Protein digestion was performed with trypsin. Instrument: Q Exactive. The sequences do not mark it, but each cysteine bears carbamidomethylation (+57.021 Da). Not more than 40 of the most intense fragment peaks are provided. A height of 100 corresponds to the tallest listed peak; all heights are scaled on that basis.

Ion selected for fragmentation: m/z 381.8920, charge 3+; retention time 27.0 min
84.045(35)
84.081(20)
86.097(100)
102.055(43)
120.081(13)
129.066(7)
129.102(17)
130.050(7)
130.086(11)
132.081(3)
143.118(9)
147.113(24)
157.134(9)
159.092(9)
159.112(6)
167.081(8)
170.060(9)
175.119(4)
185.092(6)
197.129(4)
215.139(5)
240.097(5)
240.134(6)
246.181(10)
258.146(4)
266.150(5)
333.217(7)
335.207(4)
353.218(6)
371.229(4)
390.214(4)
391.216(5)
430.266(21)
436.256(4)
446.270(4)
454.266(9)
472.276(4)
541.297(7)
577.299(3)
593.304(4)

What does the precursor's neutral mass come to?
1142.654 Da, calculated as (m/z − 1.00728) × 3.

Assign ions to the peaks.
y1 +K (147.11), y2 +V (246.18), y3 +S (333.22), y4 +P (430.27), b2 +EK (258.15), b3 +L (371.23), b4 +T (472.28), y1-H2O (129.10), y1-NH3 (130.09), y5-H2O (541.30), b2-H2O (240.13), b3-H2O (353.22), b4-H2O (454.27), a1 (102.06), PS-H2O internal (167.08), PS internal (185.09), LT-H2O internal (197.13), LT internal (215.14), E-H2O immonium (84.05), K-NH3 immonium (84.08), L/I immonium (86.10)

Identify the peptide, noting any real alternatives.
EKLTIEPSVK (0.99)

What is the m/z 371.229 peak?
The identity of the m/z 371.229 peak is b3: the first 3 residues (EKL), charge 1+.

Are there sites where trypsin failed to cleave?
Yes, 1: after K2.

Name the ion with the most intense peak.
You are looking at L/I immonium at m/z 86.097, which corresponds to the immonium ion of leucine or isoleucine.

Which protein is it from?
Chain length determinant protein (wzzB, P76372), residues 117 to 126.